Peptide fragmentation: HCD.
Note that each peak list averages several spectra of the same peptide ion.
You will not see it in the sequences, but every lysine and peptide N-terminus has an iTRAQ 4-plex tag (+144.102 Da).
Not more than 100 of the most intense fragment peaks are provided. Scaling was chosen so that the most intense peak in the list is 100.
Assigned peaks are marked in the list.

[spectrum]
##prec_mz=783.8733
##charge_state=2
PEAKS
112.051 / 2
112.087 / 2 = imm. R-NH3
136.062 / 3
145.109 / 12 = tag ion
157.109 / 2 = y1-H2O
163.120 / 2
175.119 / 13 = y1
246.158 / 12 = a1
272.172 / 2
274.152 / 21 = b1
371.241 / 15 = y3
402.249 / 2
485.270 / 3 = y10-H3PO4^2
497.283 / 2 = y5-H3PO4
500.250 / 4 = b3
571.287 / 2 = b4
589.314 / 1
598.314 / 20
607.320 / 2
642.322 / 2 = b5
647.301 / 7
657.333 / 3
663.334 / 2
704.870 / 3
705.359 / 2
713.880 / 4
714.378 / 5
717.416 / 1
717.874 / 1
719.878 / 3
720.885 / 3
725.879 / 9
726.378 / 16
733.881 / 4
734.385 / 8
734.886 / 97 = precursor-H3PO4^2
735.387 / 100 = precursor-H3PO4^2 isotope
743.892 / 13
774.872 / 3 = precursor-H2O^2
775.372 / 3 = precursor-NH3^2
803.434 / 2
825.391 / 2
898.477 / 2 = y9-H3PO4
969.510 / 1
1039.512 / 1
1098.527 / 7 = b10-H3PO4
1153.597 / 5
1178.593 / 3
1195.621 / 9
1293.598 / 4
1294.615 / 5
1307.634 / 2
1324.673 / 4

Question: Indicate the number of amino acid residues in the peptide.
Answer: 13 residues in total.

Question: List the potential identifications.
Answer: {"EPEAASSRGS[+79.9663]PVR": "90%"}

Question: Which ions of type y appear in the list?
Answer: y1 and y3.

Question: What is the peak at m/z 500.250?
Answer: m/z 500.250 is identified as b3, representing the first 3 residues (EPE), charge 1+.

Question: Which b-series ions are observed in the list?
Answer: b1, b3, b4 and b5.